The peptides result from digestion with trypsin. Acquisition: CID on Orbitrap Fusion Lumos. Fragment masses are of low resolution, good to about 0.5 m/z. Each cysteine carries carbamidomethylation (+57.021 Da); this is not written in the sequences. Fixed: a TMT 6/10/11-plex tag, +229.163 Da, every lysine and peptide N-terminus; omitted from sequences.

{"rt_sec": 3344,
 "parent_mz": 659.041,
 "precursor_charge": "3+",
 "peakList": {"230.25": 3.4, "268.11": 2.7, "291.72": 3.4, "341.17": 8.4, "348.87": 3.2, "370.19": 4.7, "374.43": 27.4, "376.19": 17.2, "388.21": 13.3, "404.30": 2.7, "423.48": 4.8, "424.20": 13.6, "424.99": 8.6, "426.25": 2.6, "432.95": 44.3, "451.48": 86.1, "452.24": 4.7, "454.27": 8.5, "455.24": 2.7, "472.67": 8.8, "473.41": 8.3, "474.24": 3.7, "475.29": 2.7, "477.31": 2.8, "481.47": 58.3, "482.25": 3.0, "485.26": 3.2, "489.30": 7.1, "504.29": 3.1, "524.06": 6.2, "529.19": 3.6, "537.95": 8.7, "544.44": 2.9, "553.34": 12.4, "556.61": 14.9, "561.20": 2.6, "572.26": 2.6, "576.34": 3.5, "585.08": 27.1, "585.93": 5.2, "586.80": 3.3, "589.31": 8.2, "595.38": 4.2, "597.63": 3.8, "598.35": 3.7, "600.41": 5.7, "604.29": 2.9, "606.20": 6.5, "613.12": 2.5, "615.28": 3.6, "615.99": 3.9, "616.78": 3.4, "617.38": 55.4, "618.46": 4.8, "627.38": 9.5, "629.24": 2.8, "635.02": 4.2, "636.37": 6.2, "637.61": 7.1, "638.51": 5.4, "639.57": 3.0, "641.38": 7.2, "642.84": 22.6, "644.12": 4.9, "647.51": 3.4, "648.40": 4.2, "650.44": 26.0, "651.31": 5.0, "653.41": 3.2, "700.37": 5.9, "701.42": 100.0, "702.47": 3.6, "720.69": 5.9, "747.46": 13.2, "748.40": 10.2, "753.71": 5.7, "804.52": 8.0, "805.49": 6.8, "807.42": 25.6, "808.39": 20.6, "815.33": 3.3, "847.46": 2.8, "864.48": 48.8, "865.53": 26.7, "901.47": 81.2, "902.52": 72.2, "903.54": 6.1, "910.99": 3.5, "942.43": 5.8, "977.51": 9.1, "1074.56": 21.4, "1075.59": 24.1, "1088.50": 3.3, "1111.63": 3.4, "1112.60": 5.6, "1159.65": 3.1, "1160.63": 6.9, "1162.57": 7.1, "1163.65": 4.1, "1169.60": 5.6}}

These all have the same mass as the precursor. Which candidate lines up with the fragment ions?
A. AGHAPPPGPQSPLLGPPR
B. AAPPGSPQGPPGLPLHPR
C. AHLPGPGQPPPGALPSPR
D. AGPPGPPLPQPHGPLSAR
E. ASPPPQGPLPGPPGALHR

ASPPPQGPLPGPPGALHR, option E. Tally of matched b and y ions: 2 for A, 4 for B, 4 for C, 7 for D and 17 for E.

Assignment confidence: very high
Assignments:
553.34  y5
650.44  y6
747.46  y7
374.43  y7^2
804.52  y8
901.47  y9
451.48  y9^2
1111.63  y11
556.61  y11^2
585.08  y12^2
388.21  b2
485.26  b3
807.42  b6
864.48  b7
481.47  b8^2
1074.56  b9
537.95  b9^2
370.19  b2-H2O
847.46  b7-NH3
432.95  y13^3 or b7^2
651.31  y6 13C
865.53  b7 13C